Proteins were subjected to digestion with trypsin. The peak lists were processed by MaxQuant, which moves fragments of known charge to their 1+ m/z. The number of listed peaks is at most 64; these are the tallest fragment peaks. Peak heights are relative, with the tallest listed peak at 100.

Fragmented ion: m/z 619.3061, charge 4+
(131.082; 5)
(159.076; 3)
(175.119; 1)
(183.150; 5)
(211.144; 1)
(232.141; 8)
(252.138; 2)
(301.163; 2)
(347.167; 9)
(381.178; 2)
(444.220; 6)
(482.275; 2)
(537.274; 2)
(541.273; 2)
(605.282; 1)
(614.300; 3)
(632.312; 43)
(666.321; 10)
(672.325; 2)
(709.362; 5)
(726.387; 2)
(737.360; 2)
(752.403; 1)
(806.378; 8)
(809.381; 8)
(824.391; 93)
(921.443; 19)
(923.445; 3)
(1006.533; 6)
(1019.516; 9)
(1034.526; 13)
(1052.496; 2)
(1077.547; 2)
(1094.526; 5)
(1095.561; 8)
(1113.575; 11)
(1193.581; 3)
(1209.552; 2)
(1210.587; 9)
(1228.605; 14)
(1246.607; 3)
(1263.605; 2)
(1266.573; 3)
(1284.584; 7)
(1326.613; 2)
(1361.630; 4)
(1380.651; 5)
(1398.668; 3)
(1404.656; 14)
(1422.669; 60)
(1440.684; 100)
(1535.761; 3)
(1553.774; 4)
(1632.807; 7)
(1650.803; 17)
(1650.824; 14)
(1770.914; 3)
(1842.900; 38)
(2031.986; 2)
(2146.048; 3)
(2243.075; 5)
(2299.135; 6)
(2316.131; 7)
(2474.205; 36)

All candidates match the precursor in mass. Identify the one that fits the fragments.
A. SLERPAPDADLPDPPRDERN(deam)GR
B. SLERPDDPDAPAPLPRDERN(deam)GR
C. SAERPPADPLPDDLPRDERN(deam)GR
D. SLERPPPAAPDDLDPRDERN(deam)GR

C

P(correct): 0.99
Fragment assignments:
175.119	y_1
232.141	y_2
347.167	y_3
252.138	y_4^2+
632.312	y_5
1113.575	y_9
1228.605	y_10
672.325	y_11^2+
1440.684	y_12
1553.774	y_13
1650.824	y_14
2316.131	y_20
159.076	b_2
444.220	b_4
541.273	b_5
709.362	b_7
824.391	b_8
921.443	b_9
1034.526	b_10
1246.607	b_12
1361.630	b_13
1842.900	b_17
2243.075	b_20
614.300	y_5-H2O
1095.561	y_9-H2O
1210.587	y_10-H2O
1326.613	y_11-NH3
1422.669	y_12-H2O
1535.761	y_13-H2O
1632.807	y_14-H2O
806.378	b_8-H2O
131.082	a_2
1006.533	a_10
2474.205	prec
183.150	int(PL-CO)
211.144	int(PL)
381.178	int(PPAD)
482.275	int(DLPR)